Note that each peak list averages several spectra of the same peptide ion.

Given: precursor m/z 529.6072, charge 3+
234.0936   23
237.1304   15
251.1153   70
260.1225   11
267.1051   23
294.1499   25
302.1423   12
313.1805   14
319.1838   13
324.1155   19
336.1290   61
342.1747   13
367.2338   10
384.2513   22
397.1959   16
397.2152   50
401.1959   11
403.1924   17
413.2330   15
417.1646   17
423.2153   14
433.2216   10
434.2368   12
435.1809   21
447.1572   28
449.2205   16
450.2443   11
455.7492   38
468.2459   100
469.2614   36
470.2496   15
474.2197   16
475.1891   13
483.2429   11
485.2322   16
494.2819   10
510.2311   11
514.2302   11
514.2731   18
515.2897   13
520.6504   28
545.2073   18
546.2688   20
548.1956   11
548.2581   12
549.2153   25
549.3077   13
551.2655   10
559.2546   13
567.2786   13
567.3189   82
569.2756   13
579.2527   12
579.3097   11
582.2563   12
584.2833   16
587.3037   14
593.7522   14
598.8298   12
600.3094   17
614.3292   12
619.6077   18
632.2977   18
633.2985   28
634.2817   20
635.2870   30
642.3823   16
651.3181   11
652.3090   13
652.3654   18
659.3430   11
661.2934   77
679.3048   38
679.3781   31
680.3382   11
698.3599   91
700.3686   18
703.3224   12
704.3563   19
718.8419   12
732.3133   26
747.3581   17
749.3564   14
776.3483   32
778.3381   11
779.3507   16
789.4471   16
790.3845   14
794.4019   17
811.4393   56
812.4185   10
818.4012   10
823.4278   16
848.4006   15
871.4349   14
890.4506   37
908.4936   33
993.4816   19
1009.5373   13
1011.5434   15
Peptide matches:
* MFGLETPLMVALQH [secure, 99%]
Molecular formula: C72H115N17O19S2; Calculated monoisotopic mass: 1585.7997 Da; Matched intensity: 37%; Cleavages seen: 9 of 13; Taxon: Zea mays
Peak assignments: {"468.2459": "y4", "698.3599": "y6", "567.3189": "y5", "661.2934": "b6-18", "251.1153": "a2", "336.1290": "b3", "811.4393": "y7", "397.2152": "y3", "679.3048": "b6", "908.4936": "y8", "776.3483": "b7", "267.1051": "y2-17", "449.2205": "b4", "871.4349": "b8-18", "313.1805": "int. ALQ", "1009.5373": "y9", "401.1959": "int. GLET", "651.3181": "a6", "450.2443": "y4-18"}

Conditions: Sampled organism(s): Zea mays. The experiment used CID for fragmentation.